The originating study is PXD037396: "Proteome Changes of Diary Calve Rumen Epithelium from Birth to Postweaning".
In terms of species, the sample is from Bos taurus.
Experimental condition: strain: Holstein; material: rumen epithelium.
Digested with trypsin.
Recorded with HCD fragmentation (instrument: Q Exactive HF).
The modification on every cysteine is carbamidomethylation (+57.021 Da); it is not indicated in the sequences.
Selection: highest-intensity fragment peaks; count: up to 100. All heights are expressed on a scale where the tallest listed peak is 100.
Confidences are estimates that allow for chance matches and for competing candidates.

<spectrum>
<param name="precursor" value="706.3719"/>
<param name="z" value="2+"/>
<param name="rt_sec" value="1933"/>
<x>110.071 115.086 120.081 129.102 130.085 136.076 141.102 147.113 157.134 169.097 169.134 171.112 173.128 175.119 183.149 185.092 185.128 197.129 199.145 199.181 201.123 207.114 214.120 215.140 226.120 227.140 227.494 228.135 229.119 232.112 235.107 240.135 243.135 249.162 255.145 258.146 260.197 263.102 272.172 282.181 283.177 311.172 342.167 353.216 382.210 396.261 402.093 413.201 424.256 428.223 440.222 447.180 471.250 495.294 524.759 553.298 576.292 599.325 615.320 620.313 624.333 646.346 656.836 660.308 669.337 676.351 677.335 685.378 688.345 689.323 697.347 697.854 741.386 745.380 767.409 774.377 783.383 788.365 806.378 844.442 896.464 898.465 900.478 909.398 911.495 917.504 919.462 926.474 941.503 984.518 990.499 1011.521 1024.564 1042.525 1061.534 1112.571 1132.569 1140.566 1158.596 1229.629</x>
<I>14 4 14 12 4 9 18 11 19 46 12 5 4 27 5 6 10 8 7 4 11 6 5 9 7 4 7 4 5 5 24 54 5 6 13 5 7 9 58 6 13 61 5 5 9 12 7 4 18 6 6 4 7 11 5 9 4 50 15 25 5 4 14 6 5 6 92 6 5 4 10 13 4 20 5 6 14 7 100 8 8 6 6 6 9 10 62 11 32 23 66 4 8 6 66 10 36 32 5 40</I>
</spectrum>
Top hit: VN[Deamidated]GRPLEMIEPR [90%]
Molecular formula: C60H102N18O19S | Precursor error: +0.2 ppm | Explained intensity: 21% | Measured neutral mass: 1410.729 Da | Residues whose order the peaks leave open: G3-R4, P5-L6, M8-I9
Fragment annotation:
m/z 175.119: y1
m/z 255.145: y2-NH3
m/z 272.172: y2
m/z 311.172: b6-NH3^2+
m/z 428.223: b4
m/z 599.325: y10^2+
m/z 656.836: y11^2+
m/z 697.854: parent-NH3^2+
m/z 767.409: b7
m/z 774.377: y6
m/z 984.518: y8
m/z 1011.521: b9
m/z 1112.571: a10
m/z 1140.566: b10